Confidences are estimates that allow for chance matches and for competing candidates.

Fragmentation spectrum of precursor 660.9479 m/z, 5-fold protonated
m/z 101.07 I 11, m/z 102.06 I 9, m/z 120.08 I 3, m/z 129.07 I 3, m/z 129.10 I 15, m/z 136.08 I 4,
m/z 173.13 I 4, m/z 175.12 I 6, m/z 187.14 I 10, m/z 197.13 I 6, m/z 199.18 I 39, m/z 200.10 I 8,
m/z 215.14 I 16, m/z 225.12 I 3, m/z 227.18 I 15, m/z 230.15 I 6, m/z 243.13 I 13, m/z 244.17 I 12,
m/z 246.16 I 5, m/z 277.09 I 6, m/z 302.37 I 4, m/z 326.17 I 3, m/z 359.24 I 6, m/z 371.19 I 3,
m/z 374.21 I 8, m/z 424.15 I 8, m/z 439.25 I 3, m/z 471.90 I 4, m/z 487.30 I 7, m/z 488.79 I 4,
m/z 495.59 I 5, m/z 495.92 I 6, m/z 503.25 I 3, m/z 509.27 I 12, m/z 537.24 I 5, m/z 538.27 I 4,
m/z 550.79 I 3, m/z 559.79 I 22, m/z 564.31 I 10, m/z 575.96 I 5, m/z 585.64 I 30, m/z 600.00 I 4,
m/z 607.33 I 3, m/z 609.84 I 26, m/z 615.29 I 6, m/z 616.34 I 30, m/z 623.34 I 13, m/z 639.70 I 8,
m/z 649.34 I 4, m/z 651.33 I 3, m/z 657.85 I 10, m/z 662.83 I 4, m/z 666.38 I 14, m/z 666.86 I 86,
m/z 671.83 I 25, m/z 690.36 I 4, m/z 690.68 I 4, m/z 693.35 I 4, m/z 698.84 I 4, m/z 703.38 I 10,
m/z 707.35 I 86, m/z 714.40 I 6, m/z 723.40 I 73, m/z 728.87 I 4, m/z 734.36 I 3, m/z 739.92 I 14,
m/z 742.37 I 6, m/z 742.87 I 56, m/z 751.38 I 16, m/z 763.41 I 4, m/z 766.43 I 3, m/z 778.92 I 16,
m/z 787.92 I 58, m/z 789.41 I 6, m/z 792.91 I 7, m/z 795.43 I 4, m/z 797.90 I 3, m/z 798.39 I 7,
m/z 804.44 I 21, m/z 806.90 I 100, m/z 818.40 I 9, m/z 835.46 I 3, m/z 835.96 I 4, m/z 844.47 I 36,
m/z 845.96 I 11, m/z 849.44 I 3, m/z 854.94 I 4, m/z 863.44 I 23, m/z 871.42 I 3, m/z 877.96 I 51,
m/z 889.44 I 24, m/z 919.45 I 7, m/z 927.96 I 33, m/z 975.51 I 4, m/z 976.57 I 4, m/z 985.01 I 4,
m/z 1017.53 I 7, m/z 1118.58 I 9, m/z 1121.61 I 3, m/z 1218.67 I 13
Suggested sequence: KQELQDERDSLAAQLEITLTKADSEQLAR selected as M+1 (prob. 90%)
Mods: none; Formula: C138H235N41O52; Calculated mass: 3298.7005 Da; Explained intensity: 69%; Protein match: Rho-associated protein kinase 2 (ROCK2, O75116); Position in protein: 901-929; Taxon: Homo sapiens; Precursor neutral mass: 3299.703 Da (M+1 peak); Stretches of unproven order: K1-D6, R8-S10
Identified fragments: 101.07 immonium Q | 102.06 immonium E | 120.08 b2-H2O^2+ | 175.12 y1 | 187.14 internal IT-CO | 197.13 internal IT-H2O | 200.10 internal AQ | 215.14 internal IT | 225.12 internal EL-H2O | 230.15 internal TK | 243.13 internal EL | 246.16 y2 | 359.24 y3 | 371.19 internal QEL | 471.90 b12^3+ | 487.30 y4 | 495.59 b13^3+ | 495.92 b13^3+ M+1 | 509.27 y9^2+ | 538.27 b14^3+ | 550.79 y10-H2O^2+ | 559.79 y10^2+ | 575.96 b15^3+ | 607.33 y11-H2O^2+ | 615.29 b10^2+ | 616.34 y5 | 662.83 b11-H2O^2+ | 666.86 y12^2+ | 671.83 b11^2+ | 690.36 b18^3+ | 698.84 b12-NH3^2+ | 703.38 y6 | 707.35 b12^2+ | 714.40 y13-H2O^2+ | 723.40 y13^2+ | 734.36 b13-NH3^2+ | 742.37 b6 | 742.87 b13^2+ | 778.92 y14-H2O^2+ | 787.92 y14^2+ | 797.90 b14-H2O^2+ | 798.39 b14-NH3^2+ | 804.44 b21^3+ | 806.90 b14^2+ | 818.40 y7 | 835.46 y15-H2O^2+ | 835.96 y15-NH3^2+ | 844.47 y15^2+ | 863.44 b15^2+ | 871.42 b7 | 889.44 y8 | 919.45 b16-NH3^2+ | 927.96 b16^2+ | 1017.53 y9 | 1118.58 y10

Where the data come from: Source species: Homo sapiens. Experimental condition: material: cultured breast cancer cells. Digested with trypsin. The method of fragmentation was HCD.